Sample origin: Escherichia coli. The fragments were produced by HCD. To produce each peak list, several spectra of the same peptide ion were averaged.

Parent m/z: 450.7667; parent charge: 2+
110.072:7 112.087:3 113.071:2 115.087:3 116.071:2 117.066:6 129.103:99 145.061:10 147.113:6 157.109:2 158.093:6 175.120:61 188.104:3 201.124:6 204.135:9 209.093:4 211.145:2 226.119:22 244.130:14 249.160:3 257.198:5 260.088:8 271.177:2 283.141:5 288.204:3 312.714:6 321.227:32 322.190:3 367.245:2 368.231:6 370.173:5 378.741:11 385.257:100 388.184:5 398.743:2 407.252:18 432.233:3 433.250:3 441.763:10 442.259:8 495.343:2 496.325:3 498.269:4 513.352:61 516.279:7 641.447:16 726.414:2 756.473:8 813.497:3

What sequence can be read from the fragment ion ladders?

In neutral form, the 2+ precursor at m/z 450.7667 has a mass of 899.519 Da.

y series from the C-terminal end, starting value H2O + H+ (19.018):
y1 175.120: +156.102 = R
y2 288.204: +113.084 = L/I
y3 385.257: +97.053 = P
y4 513.352: +128.095 = K
y5 641.447: +128.095 = K
y6 756.473: +115.026 = D
y7 813.497: +57.024 = G
Between the last y ion and the whole peptide (MH+): 87.03 = S

b ladder from the N-terminus, baseline proton = 1.007:
b2 145.061: +144.054 = a gap that fits G + S (order open)
b3 260.088: +115.027 = D
b4 388.184: +128.096 = K
b5 516.279: +128.095 = K
b7 726.414: +210.135 = a gap that fits L/I + P (order open)
From the final b ion to the whole peptide (MH+ minus water): 156.10 = R

matched_peptide = SGDKKPLR; calculated_mass = 899.519 Da. Note that the steps do not separate L from I.

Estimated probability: 99%
Labelled peaks: 112.09 is imm(R-17), 117.07 is a2, 145.06 is b2, 157.11 is y1-18, 158.09 is y1-17, 175.12 is y1, 211.15 is int. PL, 244.13 is int. DK, 257.20 is int. KK, 260.09 is b3, 271.18 is y2-17, 288.20 is y2, 312.71 is y5-17(2+), 321.23 is y5(2+), 367.25 is y3-18, 368.23 is y3-17, 370.17 is b4-18, 378.74 is y6(2+), 385.26 is y3, 388.18 is b4, 398.74 is y7-17(2+), 407.25 is y7(2+), 441.76 is precursor-18(2+), 442.26 is precursor-17(2+), 495.34 is y4-18, 496.33 is y4-17, 498.27 is b5-18, 513.35 is y4, 516.28 is b5, 641.45 is y5, 726.41 is b7, 756.47 is y6, 813.50 is y7